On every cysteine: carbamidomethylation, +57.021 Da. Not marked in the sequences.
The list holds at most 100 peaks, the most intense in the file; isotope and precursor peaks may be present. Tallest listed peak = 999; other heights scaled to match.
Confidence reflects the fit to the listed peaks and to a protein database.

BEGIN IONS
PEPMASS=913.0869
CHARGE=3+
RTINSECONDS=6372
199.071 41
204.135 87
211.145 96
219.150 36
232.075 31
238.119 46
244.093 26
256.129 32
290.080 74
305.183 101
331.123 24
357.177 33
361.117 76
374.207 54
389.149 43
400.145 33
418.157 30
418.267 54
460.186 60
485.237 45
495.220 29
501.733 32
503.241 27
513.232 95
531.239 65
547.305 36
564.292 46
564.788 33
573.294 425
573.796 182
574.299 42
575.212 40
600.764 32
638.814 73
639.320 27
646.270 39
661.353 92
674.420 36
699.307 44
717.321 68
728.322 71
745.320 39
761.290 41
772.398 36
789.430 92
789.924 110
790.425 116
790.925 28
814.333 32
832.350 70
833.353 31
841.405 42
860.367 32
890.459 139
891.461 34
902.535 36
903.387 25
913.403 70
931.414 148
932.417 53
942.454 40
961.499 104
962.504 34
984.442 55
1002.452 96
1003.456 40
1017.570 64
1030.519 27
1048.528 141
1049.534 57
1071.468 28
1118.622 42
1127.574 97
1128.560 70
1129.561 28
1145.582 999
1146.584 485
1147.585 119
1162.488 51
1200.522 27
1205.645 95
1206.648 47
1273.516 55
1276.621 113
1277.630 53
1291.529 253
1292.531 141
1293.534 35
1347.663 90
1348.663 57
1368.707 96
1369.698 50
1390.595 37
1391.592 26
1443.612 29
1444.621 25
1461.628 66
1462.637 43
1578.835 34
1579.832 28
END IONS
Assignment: SGEGSIWDVACEVAMPSATQNELTGK (99%)
Elemental formula: C114H181N31O43S2 | Monoisotopic mass: 2736.2371 Da | Mass error: +0.6 ppm | Bonds covered: 20 of 25 | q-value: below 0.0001 | Neutral mass: 2736.239 Da | Residues whose order the peaks leave open: S1-G4, T19-Q20, G25-K26
Annotation:
y2: 204.135
int. AC: 232.075
int. PSA-H2O: 238.119
int. NE: 244.093
int. PSA: 256.129
int. CE: 290.080
y3: 305.183
b4: 331.123
int. NEL: 357.177
int. ACE: 361.117
int. CEV: 389.149
b5-H2O: 400.145
b5: 418.157
y4: 418.267
int. VACE: 460.186
int. QNEL: 485.237
b6-H2O: 513.232
b6: 531.239
y5: 547.305
y11-H2O(2+): 564.292
y11-H2O(2+) iso1: 564.788
y11(2+): 573.294
y11(2+) iso1: 573.796
y11(2+) iso2: 574.299
y12(2+): 638.814
y12(2+) iso1: 639.320
y6: 661.353
b7-H2O: 699.307
b7: 717.321
b8-H2O: 814.333
b8: 832.350
b8 iso1: 833.353
y8: 890.459
y8 iso1: 891.461
b9: 931.414
b9 iso1: 932.417
y9: 961.499
y9 iso1: 962.504
b10-H2O: 984.442
b10: 1002.452
b10 iso1: 1003.456
y10-H2O: 1030.519
y10: 1048.528
y10 iso1: 1049.534
y11-H2O: 1127.574
y11-NH3: 1128.560
y11-NH3 iso1: 1129.561
y11: 1145.582
y11 iso1: 1146.584
y11 iso2: 1147.585
b11: 1162.488
b12-H2O: 1273.516
y12: 1276.621
y12 iso1: 1277.630
b12: 1291.529
b12 iso1: 1292.531
b12 iso2: 1293.534
y13: 1347.663
y13 iso1: 1348.663
b13: 1390.595
b13 iso1: 1391.592
b14-H2O: 1443.612
b14-H2O iso1: 1444.621
b14: 1461.628
b14 iso1: 1462.637

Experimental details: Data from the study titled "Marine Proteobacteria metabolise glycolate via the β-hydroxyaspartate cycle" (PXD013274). The sample originates from Paracoccus denitrificans PD1222. Experimental condition: strain: PD1222; material: cells; time: mid-exponential phase; extract: SDS lysate, tryptic peptides (SP3). The protease here was trypsin. Spectra from Q Exactive.